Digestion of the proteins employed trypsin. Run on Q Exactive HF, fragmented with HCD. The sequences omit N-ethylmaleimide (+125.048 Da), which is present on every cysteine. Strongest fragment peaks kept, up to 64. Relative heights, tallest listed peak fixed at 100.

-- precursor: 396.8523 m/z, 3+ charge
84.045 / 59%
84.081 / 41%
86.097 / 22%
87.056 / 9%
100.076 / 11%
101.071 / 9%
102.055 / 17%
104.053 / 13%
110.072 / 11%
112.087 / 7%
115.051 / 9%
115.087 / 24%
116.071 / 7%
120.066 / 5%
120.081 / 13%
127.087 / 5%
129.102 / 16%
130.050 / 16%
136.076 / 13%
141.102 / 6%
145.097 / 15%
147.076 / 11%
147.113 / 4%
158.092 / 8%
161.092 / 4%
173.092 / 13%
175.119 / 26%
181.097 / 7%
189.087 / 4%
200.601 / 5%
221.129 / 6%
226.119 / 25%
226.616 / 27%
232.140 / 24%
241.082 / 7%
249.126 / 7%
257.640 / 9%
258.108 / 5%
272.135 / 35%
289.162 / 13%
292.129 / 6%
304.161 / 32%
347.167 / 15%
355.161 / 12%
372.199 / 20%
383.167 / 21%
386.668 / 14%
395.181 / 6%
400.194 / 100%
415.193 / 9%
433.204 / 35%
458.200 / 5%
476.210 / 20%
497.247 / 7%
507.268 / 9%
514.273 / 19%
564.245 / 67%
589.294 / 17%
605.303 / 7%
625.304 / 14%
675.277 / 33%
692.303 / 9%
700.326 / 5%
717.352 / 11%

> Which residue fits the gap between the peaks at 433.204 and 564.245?
The residue matching the gap of 131.041 is methionine (M), residue mass 131.040.

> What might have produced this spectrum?
RDQPQMEER
Chance of being right: 99%
Not ruled out: none in contention

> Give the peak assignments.
m/z 84.045: Imm-E-H2O
m/z 101.071: Imm-Q
m/z 102.055: Imm-E
m/z 104.053: Imm-M
m/z 112.087: Imm-R-NH3
m/z 158.092: y1-NH3
m/z 175.119: y1
m/z 200.601: b3++
m/z 226.119: internal QP
m/z 249.126: b4++
m/z 272.135: b2
m/z 304.161: y2
m/z 372.199: a3
m/z 383.167: b3-NH3
m/z 386.668: y6-NH3++
m/z 395.181: y6++
m/z 400.194: b3
m/z 415.193: y3-H2O
m/z 433.204: y3
m/z 497.247: b4
m/z 564.245: y4
m/z 625.304: b5
m/z 675.277: y5-NH3
m/z 692.303: y5

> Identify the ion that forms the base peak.
That's b3 at m/z 400.194, in other words the first 3 residues (RDQ), charge 1+.

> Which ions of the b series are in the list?
b2, b3, b4 and b5.

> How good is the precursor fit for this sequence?
The deviation from the calculated m/z of 396.8524 is -0.2 ppm.